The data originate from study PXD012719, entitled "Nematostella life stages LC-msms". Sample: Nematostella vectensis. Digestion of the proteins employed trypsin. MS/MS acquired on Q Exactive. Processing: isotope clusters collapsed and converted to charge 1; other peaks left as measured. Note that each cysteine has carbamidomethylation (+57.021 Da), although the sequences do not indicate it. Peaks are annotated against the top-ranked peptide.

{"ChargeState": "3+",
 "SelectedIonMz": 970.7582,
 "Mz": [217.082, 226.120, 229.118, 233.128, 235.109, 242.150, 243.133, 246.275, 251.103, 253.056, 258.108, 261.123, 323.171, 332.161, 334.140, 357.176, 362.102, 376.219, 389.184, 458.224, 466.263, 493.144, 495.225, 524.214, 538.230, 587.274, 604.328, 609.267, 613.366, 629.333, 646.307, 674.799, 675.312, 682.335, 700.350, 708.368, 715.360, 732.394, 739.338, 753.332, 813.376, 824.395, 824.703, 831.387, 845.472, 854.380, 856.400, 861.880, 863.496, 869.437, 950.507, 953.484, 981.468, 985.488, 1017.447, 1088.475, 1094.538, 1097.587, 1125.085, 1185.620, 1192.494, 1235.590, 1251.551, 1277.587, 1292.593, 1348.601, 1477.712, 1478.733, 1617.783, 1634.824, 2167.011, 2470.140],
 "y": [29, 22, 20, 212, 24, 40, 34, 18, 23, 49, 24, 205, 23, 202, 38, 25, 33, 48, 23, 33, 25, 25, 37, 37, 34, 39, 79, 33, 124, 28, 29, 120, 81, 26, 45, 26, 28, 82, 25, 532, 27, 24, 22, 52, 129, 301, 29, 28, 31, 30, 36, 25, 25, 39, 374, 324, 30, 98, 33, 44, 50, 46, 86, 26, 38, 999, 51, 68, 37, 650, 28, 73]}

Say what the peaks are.
217.08 -> b2; 226.12 -> internal GAP; 229.12 -> internal DL; 233.13 -> internal PY-CO; 235.11 -> internal YA; 242.15 -> internal LQ; 243.13 -> internal EL; 258.11 -> internal QE; 261.12 -> internal PY; 332.16 -> y3-NH3; 357.18 -> internal DLQ; 362.10 -> internal DMD; 389.18 -> internal GAPY; 458.22 -> b4; 493.14 -> internal MDMD; 495.23 -> internal PYAY; 587.27 -> b5; 674.80 -> y11++; 682.34 -> b6-H2O; 700.35 -> b6; 753.33 -> y6; 813.38 -> b7-H2O; 831.39 -> b7; 854.38 -> y7; 1017.45 -> y8; 1088.48 -> y9; 1192.49 -> b10; 1251.55 -> y10; 1348.60 -> y11

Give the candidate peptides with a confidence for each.
1. TDLQELMDMDLEGAPYAYTPFCSSR (prob. 99%)

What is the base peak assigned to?
The ion observed at m/z 1348.601 is y11. It represents the last 11 residues (PYAYTPFCSSR), charge 1+.

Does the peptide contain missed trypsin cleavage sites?
Missed sites: 0.

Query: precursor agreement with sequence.
With a calculated m/z of 970.7592, the error comes to -1.0 ppm.